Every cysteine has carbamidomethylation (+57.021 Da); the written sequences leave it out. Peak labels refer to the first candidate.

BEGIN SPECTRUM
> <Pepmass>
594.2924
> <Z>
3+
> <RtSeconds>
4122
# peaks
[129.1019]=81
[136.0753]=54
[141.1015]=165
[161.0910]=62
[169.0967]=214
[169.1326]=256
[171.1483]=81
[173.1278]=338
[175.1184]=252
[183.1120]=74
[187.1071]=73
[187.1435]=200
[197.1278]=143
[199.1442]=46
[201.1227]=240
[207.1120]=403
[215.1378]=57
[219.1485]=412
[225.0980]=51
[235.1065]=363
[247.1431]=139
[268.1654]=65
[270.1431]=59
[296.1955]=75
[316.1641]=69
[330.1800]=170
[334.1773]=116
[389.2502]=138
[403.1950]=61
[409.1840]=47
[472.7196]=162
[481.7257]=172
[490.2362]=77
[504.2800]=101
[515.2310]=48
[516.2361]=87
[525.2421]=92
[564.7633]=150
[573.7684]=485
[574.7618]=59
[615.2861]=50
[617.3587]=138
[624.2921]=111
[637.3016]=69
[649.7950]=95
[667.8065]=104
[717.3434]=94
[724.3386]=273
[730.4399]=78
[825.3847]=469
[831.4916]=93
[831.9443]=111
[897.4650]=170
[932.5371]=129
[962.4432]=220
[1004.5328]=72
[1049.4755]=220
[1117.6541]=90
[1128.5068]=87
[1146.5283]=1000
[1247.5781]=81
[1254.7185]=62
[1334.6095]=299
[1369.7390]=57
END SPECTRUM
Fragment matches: 175.1184 (y1) | 490.2362 (y3) | 637.3016 (y4) | 724.3386 (y5) | 825.3847 (y6) | 962.4432 (y7) | 481.7257 (y7 2+) | 1049.4755 (y8) | 525.2421 (y8 2+) | 1146.5283 (y9) | 573.7684 (y9 2+) | 1247.5781 (y10) | 624.2921 (y10 2+) | 1334.6095 (y11) | 667.8065 (y11 2+) | 717.3434 (y12 2+) | 201.1227 (b2) | 472.7196 (y7-H2O 2+) | 516.2361 (y8-H2O 2+) | 564.7633 (y9-H2O 2+) | 615.2861 (y10-H2O 2+) | 183.1120 (b2-H2O) | 330.1800 (b3-H2O) | 173.1278 (a2) | 169.0967 (int(VS-H2O)) | 187.1071 (int(VS)) | 207.1120 (int(SF-CO)) | 219.1485 (int(FV-CO)) | 225.0980 (int(SH)) | 235.1065 (int(SF)) | 247.1431 (int(FV)) | 316.1641 (int(SFV-H2O)) | 334.1773 (int(SFV))
Shortlist:
- ISFVSTPSHTSFWER | near certain, 99%
PTMs: none; Precursor error: -1.5 ppm; Cleavages seen: 12 of 14; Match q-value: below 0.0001; Source protein: NAD kinase (nadK, Q8DU98); Taxon: Streptococcus mutans; Precursor neutral mass: 1779.855 Da; Order not fixed by the main ion series: I1-S2, W13-E14

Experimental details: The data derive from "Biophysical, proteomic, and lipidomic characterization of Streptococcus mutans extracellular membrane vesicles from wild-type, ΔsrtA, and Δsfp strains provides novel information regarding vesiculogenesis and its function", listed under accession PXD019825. This one is from Streptococcus mutans serotype C. The sample: material: cytoplasmic membrane; medium: Terleckyj defined medium; genotype: srtA deletion. Proteins were subjected to digestion with trypsin. Instrument used: Q Exactive HF.